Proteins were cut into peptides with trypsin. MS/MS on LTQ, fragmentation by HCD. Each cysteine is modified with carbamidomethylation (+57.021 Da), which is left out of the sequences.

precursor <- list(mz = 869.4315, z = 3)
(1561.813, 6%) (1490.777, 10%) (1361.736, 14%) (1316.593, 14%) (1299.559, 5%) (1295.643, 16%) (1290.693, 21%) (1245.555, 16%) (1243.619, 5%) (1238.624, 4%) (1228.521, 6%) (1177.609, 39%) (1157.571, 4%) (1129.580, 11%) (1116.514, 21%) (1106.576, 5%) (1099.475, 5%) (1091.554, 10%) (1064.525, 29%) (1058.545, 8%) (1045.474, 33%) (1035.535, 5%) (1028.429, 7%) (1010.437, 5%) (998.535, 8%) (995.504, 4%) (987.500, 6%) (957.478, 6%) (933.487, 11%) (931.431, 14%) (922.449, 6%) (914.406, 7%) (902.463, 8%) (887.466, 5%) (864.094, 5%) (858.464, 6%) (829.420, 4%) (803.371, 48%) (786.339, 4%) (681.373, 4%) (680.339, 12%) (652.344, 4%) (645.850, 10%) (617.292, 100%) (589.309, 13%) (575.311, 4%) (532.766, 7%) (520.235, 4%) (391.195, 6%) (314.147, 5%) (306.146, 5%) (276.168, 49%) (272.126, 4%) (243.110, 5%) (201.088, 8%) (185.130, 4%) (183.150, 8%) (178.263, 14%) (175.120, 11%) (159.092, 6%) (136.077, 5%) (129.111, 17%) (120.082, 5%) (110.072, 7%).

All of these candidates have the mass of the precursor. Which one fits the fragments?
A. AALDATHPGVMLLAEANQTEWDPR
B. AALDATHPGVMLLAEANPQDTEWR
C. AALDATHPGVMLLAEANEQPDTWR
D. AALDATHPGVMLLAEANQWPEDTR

D.

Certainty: firm
What each peak is:
110.072 Imm-H
159.092 Imm-W
175.120 y1
185.130 int(AL)
201.088 int(AE)
243.110 int(NQ)
272.126 int(AEA)
276.168 y2
314.147 int(ANQ)
391.195 y3
520.235 y4
532.766 b11(2+)
589.309 b12(2+)
617.292 y5
645.850 b13(2+)
652.344 a7
680.339 b7
681.373 b14(2+)
786.339 y6-NH3
803.371 y6
829.420 b17-H2O(2+)
902.463 b18(2+)
914.406 y7-NH3
931.431 y7
933.487 b10
995.504 b19(2+)
1045.474 y8
1064.525 b11
1116.514 y9
1177.609 b12
1228.521 y10-NH3
1245.555 y10
1290.693 b13
1299.559 y11-NH3
1316.593 y11
1361.736 b14
1490.777 b15
1561.813 b16